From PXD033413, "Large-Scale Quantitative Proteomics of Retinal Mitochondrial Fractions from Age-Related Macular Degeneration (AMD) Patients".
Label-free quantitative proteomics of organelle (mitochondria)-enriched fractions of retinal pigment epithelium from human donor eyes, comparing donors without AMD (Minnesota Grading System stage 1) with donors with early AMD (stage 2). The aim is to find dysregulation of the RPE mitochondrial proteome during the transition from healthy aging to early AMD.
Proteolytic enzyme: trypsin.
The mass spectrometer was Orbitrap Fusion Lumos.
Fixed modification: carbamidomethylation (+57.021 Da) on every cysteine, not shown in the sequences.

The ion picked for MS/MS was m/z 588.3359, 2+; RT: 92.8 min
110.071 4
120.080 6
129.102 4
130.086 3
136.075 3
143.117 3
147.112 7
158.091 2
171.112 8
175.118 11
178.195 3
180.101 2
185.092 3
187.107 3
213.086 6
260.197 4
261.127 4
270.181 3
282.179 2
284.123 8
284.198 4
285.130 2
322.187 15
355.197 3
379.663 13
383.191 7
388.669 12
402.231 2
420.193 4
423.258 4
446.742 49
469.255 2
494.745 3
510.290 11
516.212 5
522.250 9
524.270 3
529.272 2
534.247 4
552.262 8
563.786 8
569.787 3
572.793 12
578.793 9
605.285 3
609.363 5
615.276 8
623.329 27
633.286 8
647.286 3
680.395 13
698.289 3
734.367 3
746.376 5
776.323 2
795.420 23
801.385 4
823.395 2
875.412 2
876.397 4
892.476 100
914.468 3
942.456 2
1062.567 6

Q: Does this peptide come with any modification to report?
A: No, none.

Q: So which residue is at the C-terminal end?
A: Residue: lysine (K).

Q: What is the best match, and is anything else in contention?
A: LGIPDAVSYIK
Est. probability: 0.99

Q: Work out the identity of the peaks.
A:
y8 892.476
y8++ 446.742
y7 795.420
y6 680.395
y4 510.290
b2 171.112
internal PDAVSY 633.286
internal PDA 284.123
y1 147.112
internal GIPD 383.191
internal PD 213.086
y10 1062.567
y5 609.363
y1-H2O 129.102
y2 260.197
y3 423.258
b3 284.198
internal PD-CO 185.092
immonium Y 136.075
a2 143.117
y1-NH3 130.086
internal VS 187.107

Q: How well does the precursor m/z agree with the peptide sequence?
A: The m/z should be 588.3372 in theory, so the error is -2.1 ppm.